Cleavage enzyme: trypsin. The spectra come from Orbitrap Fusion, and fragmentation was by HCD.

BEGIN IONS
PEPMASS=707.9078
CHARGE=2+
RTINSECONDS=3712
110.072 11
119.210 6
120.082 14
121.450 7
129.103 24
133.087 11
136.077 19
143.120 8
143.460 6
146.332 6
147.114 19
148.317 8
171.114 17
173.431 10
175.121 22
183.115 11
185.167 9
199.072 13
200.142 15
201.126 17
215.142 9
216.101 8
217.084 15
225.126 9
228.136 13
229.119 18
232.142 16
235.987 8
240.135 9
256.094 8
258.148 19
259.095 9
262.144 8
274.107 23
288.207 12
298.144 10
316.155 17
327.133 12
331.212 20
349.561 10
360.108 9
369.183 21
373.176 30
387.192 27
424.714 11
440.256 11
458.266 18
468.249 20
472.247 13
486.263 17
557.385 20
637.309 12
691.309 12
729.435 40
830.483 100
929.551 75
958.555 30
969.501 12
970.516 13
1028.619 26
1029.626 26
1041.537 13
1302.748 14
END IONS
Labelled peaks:
175.121	y1
232.142	y2
331.212	y3
557.385	y5
729.435	y7
830.483	y8
929.551	y9
1028.619	y10
171.114	b2
258.148	b3
387.192	b4
486.263	b5
240.135	b3-H2O
369.183	b4-H2O
468.249	b5-H2O
143.120	a2
458.266	a5
183.115	internal-VT-H2O
199.072	internal-SE-H2O
201.126	internal-VT
217.084	internal-SE
229.119	internal-EV
256.094	internal-GSE-H2O
274.107	internal-GSE
298.144	internal-SEV-H2O
316.155	internal-SEV
373.176	internal-GSEV
1029.626	y10 13C
Candidate sequences:
1. IGSEVVTGDILVGR 0.99
Modified residues: none; Chemical formula: C61H107N17O21; Monoisotopic mass: 1413.7827 Da; Precursor error: +12.9 ppm; Matched intensity: 62%; Cleavages seen: 10 of 13; Measured neutral mass: 1413.801 Da